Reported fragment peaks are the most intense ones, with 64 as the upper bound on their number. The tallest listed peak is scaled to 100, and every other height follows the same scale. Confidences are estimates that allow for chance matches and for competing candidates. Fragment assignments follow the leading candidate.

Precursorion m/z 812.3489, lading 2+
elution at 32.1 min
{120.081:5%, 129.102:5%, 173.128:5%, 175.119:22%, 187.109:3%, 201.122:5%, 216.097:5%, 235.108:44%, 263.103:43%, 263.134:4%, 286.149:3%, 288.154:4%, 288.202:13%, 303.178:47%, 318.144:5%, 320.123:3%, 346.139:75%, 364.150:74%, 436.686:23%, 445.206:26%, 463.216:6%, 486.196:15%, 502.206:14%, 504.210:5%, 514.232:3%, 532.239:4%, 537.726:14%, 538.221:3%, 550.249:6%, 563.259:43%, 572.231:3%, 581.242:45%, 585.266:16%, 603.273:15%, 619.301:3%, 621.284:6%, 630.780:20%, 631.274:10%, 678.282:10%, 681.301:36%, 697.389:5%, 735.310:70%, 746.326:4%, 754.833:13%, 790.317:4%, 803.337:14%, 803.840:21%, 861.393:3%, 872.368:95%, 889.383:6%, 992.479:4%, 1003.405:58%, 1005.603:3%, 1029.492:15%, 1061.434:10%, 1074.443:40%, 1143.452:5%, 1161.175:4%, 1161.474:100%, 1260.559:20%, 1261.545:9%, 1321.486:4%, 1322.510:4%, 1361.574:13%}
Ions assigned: Imm-F 120.081; internal TV-CO 173.128; y1 175.119; internal VS 187.109; internal TV 201.122; a2 235.108; b2 263.103; y2-NH3 286.149; internal TVS 288.154; y2 303.178; b3-H2O 346.139; b3 364.150; y7²⁺ 436.686; b4 463.216; y8²⁺ 502.206; b5-H2O 532.239; y9²⁺ 537.726; b5 550.249; y4 563.259; y10-H2O²⁺ 572.231; y10²⁺ 581.242; b6-H2O 603.273; b6 621.284; y11²⁺ 630.780; y5 678.282; y12²⁺ 681.301; y6 735.310; y13-NH3²⁺ 746.326; y13²⁺ 754.833; prec-H2O²⁺ 803.337; prec-NH3²⁺ 803.840; a8 861.393; y7 872.368; b8 889.383; y8 1003.405; b10 1061.434; y9 1074.443; y10-H2O 1143.452; y10 1161.474; y11 1260.559; y12 1361.574
Peptide call: DFTVSAMHGDMEQR
Match confidence: confident
Close rivals: none
Modified residues: none; Molecular formula: C66H102N20O24S2; Error: +0.9 ppm; Matched intensity: 86%; Source protein: Eukaryotic initiation factor 4A (PSYICH_LOCUS13145, A0A9P0GLY0); Species: Psylliodes chrysocephalus; Measured neutral mass: 1622.683 Da; Order not shown by the fragments: M11-E12

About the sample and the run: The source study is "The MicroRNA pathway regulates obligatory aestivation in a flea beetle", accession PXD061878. In terms of species, the sample is from Psylliodes chrysocephalus. Conditions of this sample: material: whole body, adult females (pool of 4). Peptides were generated by digestion with trypsin. Instrument and fragmentation method: Q Exactive, HCD.